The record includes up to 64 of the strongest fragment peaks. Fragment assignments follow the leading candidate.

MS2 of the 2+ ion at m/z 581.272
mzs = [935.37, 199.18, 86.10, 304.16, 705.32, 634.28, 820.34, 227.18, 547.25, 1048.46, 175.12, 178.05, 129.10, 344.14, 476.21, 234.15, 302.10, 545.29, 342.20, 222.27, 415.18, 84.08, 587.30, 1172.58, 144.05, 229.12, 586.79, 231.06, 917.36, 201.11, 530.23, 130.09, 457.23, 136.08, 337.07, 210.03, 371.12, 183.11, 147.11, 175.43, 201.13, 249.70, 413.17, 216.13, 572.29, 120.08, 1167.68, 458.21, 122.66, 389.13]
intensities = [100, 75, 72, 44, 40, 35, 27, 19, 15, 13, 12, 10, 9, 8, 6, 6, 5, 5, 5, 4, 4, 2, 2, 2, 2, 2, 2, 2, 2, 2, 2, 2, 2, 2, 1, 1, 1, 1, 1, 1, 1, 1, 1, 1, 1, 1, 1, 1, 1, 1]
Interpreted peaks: 175.12 (y1), 304.16 (y2), 476.21 (y4), 547.25 (y5), 634.28 (y6), 705.32 (y7), 820.34 (y8), 935.37 (y9), 1048.46 (y10), 227.18 (b2), 342.20 (b3), 457.23 (b4), 917.36 (y9-H2O), 199.18 (a2), 201.13 (internal LD-CO), 229.12 (internal LD), 231.06 (internal DD), 302.10 (internal DDA), 344.14 (internal LDD), 415.18 (internal LDDA), 86.10 (immonium L/I)
Candidates, best first:
- LLDDASAGDER: 99%
Calculated mass: 1160.5309 Da; Share of listed intensity explained: 87%; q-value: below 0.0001; Source protein: J domain-containing protein (BJF96_g3646, A0A2J8DTF0); Organism: Verticillium dahliae; Precursor neutral mass: 1160.529 Da; Residues whose order the peaks leave open: G8-D9

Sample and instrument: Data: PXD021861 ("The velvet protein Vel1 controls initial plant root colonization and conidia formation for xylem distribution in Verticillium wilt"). Organism: Verticillium dahliae JR2. Conditions of this sample: strain: JR2; material: mycelium; medium: potato dextrose medium; time: 72 h growth; extract: GFP-Trap affinity pull-down. Digested with trypsin. Instrument used: Q Exactive HF. Peaks come from MaxQuant's processed lists, in which most multiply charged fragments are given as 1+.